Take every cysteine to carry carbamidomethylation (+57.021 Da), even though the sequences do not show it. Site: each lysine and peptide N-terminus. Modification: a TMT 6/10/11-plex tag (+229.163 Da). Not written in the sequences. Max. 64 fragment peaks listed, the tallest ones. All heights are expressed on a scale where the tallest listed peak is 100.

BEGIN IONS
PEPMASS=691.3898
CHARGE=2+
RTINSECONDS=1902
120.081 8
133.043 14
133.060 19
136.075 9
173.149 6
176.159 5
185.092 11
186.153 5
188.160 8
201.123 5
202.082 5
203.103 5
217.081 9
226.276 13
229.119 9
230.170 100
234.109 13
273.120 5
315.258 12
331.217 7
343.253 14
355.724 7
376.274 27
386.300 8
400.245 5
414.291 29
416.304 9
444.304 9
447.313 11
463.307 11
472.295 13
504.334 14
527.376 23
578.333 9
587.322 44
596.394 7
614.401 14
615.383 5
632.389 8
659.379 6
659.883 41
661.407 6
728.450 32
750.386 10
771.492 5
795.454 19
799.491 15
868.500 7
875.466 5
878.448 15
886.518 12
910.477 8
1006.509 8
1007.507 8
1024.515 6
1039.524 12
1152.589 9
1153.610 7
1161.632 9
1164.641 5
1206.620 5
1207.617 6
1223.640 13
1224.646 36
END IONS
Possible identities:
#1 LEDYQQK	99%
Theoretical neutral mass: 1380.7655 Da
Precursor error: -0.3 ppm
Cleavages seen: 6 of 6
Protein match: Nuclear pore complex protein Nup160 (NUP160, Q12769)
Position in protein: 1416-1422
Taxon: Homo sapiens
Precursor neutral mass: 1380.765 Da
Residues whose order the peaks leave open: none
Fragment assignments: tag ion at 230.170, b3 at 587.322, y1 at 376.274, y4 at 795.454, b5 at 878.448, y2 at 504.334, b1 at 343.253, b2 at 472.295, y6 at 1039.524, a1 at 315.258, b4 at 750.386, imm. Y at 136.075, a2 at 444.304, y3 at 632.389, y5 at 910.477, b6 isotope at 1007.507, b6 at 1006.509

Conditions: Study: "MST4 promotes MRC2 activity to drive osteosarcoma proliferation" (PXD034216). Taxon: Homo sapiens. For digestion, trypsin was used. Tandem mass spectra were obtained on Orbitrap Fusion by means of HCD fragmentation.